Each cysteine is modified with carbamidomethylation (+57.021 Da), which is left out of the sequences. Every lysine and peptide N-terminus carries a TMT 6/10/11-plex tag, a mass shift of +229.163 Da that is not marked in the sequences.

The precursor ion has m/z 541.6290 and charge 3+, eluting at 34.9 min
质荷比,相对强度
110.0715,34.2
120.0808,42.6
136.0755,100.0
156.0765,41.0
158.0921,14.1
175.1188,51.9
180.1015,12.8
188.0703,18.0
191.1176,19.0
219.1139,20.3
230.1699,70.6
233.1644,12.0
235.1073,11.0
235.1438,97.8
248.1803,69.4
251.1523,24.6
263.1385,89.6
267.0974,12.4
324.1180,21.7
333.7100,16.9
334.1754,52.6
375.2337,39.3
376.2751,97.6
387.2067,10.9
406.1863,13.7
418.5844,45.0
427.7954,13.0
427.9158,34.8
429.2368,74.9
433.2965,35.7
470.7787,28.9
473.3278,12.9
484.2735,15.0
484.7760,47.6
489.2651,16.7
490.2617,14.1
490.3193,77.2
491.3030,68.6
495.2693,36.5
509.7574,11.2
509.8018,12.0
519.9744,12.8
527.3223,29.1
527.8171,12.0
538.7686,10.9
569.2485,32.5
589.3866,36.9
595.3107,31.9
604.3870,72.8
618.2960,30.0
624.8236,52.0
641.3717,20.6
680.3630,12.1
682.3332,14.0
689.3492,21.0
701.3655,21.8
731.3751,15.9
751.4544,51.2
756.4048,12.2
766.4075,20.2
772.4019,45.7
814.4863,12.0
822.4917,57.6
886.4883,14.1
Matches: {"RDIQDYLDISR": "99%"}
Precursor mass error: +1.5 ppm
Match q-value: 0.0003
Neutral mass: 1621.865 Da
Labelled peaks: 136.0755 immonium Y; 429.2368 b5 2+; 230.1699 whole tag; 624.8236 b8 2+; 175.1188 y1; 375.2337 y3; 251.1523 b2 2+; 766.4075 y6; 484.2735 b2-NH3; 490.2617 y4; 158.0921 y1-NH3
Another precursor seems to contribute: EGDGIAIM(ox)VGGK (3+, m/z 540.97): 376.2751 y1; 433.2965 y2; 490.3193 y3; 589.3866 y4; 701.3655 b5; 772.4019 b6

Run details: The sample was prepared from Oceanidesulfovibrio marinus. Sample conditions: run type: fraction series; strain: CS1; material: cells. The proteins underwent trypsin digestion. Mass spectrometer Q Exactive Plus, fragmentation HCD.